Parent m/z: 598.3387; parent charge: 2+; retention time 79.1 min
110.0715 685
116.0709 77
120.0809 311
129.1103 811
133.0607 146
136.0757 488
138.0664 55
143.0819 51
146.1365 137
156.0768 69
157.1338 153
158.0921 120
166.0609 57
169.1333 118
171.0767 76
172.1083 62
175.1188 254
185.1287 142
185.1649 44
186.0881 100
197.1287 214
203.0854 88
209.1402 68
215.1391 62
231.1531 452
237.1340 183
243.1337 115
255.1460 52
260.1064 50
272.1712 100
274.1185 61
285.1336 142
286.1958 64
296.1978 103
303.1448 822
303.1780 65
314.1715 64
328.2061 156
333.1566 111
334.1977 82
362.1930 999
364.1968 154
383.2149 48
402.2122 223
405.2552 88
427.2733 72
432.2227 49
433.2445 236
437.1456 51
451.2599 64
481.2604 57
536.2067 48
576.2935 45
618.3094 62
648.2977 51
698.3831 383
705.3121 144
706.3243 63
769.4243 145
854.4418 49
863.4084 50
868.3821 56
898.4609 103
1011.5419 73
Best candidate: AILEAPVTEPR
How sure: 90%
Alternatives: -
PTMs: none
Formula: C53H90N14O17
Monoisotopic mass: 1194.6608 Da
Error: +1.7 ppm
Bonds covered: 6 of 10
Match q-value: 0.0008
From protein: Vacuolar protein sorting-associated protein 52 homolog (VPS52, Q8N1B4)
Organism: Homo sapiens
Cleavage: one end was not made by the enzyme
Stretches of unproven order: A1-I2, P6-E9
Fragment annotation:
ion	m/z
y6	698.3831
y1	175.1188
a2	157.1338
y7	769.4243
b2	185.1287
y1-NH3	158.0921
y8	898.4609
y2	272.1712
y9	1011.5419
y2-NH3	255.1460

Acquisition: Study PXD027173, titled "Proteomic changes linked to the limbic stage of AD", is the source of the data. Sample species: Homo sapiens. Sample conditions: material: brain tissue, entorhinal cortex; clinical group: Alzheimer's disease (Braak stage III-IV); extract: NAS-d3 chemical acetylation, unenriched peptides (global proteome and acetylome). The proteins were cleaved with trypsin. Data were collected with HCD fragmentation on Q Exactive HF.